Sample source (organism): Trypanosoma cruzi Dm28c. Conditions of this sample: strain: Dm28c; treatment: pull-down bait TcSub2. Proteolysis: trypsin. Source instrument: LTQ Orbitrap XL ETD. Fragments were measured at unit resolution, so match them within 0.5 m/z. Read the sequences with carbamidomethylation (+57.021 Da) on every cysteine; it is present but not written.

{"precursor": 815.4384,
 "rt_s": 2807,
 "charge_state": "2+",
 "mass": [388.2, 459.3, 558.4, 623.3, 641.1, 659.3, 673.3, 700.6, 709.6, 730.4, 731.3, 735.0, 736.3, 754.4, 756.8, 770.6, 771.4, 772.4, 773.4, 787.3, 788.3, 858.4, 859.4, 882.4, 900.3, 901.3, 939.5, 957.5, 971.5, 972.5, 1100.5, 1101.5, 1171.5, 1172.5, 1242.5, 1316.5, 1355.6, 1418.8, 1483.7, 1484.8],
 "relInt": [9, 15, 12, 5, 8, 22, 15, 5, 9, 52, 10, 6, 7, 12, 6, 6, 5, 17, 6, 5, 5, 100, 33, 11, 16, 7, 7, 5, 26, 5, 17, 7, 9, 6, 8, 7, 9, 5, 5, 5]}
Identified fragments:
y3+ 388.2
y4+ 459.3
y5+ 558.4
b6-H2O+ 641.1
b6+ 659.3
y6+ 673.3
y14++ 709.6
y7+ 730.4
y7+ isotope 731.3
b7-H2O+ 754.4
b7+ 772.4
b7+ isotope 773.4
y9+ 858.4
y9+ isotope 859.4
b9-H2O+ 882.4
b9+ 900.3
b9+ isotope 901.3
b10-H2O+ 939.5
b10+ 957.5
y10+ 971.5
y10+ isotope 972.5
y11+ 1100.5
y11+ isotope 1101.5
b12+ 1171.5
b12+ isotope 1172.5
b13+ 1242.5
y13+ 1316.5
b14+ 1355.6
b15+ 1483.7
b15+ isotope 1484.8
Possible sequences: {"VLTSEEIGAGDVALQK": "uncertain", "VITSEEIGAGDVALQK": "uncertain"}
Precursor neutral mass: 1628.862 Da